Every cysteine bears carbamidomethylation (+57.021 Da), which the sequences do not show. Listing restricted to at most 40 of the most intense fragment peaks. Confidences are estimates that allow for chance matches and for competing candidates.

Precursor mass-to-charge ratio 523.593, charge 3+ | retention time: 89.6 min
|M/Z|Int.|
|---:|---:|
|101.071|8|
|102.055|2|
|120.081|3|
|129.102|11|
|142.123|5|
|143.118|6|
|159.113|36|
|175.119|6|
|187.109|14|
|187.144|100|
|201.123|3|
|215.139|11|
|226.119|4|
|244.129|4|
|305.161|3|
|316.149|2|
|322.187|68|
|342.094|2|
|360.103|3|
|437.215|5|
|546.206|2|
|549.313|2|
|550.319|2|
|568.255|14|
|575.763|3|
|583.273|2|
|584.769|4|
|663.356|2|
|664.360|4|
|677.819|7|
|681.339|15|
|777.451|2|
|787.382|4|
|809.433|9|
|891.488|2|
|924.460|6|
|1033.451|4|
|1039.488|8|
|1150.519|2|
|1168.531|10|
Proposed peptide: TISVEDDKIMDFR 0.99
PTMs: none
Calculated monoisotopic mass: 1567.7552 Da
Explained intensity: 85%
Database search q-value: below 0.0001
From protein: Aldose 1-epimerase (DPMN_086920, A0A9D4KT75)
Location: 218-230
Precursor neutral mass: 1567.757 Da
Order not fixed by the main ion series: T1-I2, S3-V4
Peak labels: 102.06 (E immonium), 120.08 (F immonium), 159.11 (SV-CO internal), 175.12 (y1), 187.11 (SV internal), 187.14 (a2), 201.12 (IS internal), 215.14 (b2), 244.13 (DK internal), 305.16 (y2-NH3), 316.15 (SVE internal), 322.19 (y2), 342.09 (EDD-H2O internal), 360.10 (EDD internal), 437.22 (y3), 568.26 (y4), 575.76 (y9-H2O^2), 584.77 (y9^2), 677.82 (y11^2), 681.34 (y5), 809.43 (y6), 924.46 (y7), 1039.49 (y8), 1150.52 (y9-H2O), 1168.53 (y9)

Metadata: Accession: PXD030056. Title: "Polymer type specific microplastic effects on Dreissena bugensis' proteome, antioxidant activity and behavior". Taxonomy: Dreissena rostriformis bugensis. Conditions of this sample: material: digestive gland. Digest: trypsin. Mass spectrometer used: Q Exactive HF-X.